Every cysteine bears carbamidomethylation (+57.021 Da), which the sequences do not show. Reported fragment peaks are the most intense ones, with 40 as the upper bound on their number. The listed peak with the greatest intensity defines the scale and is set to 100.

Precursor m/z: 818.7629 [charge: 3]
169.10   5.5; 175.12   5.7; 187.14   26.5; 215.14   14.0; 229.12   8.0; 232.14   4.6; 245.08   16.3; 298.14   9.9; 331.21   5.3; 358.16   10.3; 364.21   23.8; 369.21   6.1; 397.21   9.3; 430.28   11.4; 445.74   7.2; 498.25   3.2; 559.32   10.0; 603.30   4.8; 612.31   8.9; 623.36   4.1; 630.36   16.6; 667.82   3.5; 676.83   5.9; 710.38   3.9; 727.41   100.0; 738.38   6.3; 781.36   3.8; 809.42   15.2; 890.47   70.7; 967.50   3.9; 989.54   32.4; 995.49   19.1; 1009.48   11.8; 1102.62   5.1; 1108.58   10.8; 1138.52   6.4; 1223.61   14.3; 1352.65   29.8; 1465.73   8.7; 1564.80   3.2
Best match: TLTAVHDAWLDELVYPAEVVGR
Chance of being right: 0.99
Mass error: +3.2 ppm | Share of listed intensity explained: 95% | Backbone bonds with an ion: 16 of 21 | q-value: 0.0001 | Organism: Caenorhabditis elegans | Observed mass: 2453.267 Da | Order not fixed by the main ion series: T1-L2, T3-D7
Labelled peaks:
y1 +R 175.12
y2 +G 232.14
y3 +V 331.21
y4 +V 430.28
y5 +E 559.32
y6 +A 630.36
y7 +P 727.41
y7(2+) 364.21
y8 +Y 890.47
y8(2+) 445.74
y9 +V 989.54
y10 +L 1102.62
b2 +TL 215.14
b7 738.38
b8 +A 809.42
b9 +W 995.49
b9(2+) 498.25
b10 +L 1108.58
b11 +D 1223.61
b11(2+) 612.31
b12 +E 1352.65
b12(2+) 676.83
b13 +L 1465.73
b14 +V 1564.80
y7-17 710.38
b4-18 369.21
b11-18(2+) 603.30
b12-18(2+) 667.82
a2 187.14
a9 967.50
internal PA 169.10
internal LD 229.12
internal DE 245.08
internal PAE 298.14
internal LDE 358.16
internal PAEV 397.21

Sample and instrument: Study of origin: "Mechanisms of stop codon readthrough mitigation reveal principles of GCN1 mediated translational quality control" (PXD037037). The study covers Caenorhabditis elegans and Homo sapiens. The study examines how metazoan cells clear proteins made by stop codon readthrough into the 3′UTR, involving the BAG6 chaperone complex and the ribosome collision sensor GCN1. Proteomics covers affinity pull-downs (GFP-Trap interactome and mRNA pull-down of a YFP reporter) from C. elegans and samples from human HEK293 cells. Protease: trypsin. Acquisition details: instrument Q Exactive HF, fragmentation HCD.